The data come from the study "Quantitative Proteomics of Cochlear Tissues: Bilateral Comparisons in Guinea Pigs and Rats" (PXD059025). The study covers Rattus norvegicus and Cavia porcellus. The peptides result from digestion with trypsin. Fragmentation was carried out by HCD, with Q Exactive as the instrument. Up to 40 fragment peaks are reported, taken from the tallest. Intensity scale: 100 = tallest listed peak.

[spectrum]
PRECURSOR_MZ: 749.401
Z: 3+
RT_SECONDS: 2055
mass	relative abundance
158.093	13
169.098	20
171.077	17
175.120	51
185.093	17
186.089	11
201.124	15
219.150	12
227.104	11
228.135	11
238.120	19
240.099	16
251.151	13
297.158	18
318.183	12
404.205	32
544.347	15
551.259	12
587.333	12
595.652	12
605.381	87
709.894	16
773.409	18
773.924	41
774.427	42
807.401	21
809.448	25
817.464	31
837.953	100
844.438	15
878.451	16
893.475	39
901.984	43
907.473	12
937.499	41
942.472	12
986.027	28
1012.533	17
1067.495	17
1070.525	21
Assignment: TSSPAQGAGASASSLRPDLGFLR
Confidence: 0.99
Modified residues: none | Formula: C95H156N30O33 | Monoisotopic mass: 2245.1451 Da | Explained intensity: 68% | Bond coverage: 10 of 22 | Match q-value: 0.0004 | Source protein: Plasmolipin (PLLP, A0A286XTD5) | Residues: 12-34 | Measured neutral mass: 2245.181 Da | Residues whose order the peaks leave open: T1-S3, G9-A10, S11-R16, P17-D18, L19-L22
Annotated peaks:
m/z 175.120: y_1
m/z 605.381: y_5
m/z 817.464: y_7
m/z 709.894: y_13 2+
m/z 773.924: y_15 2+
m/z 809.448: y_16 2+
m/z 837.953: y_17 2+
m/z 901.984: y_18 2+
m/z 937.499: y_19 2+
m/z 986.027: y_20 2+
m/z 158.093: y_1-NH3
m/z 893.475: y_18-NH3 2+
m/z 171.077: b_2-H2O
m/z 169.098: internal PA
m/z 185.093: internal SP
m/z 186.089: internal QG
m/z 201.124: internal SL
m/z 297.158: internal PAQ
m/z 318.183: internal LGF
m/z 774.427: y_15 2+ isotope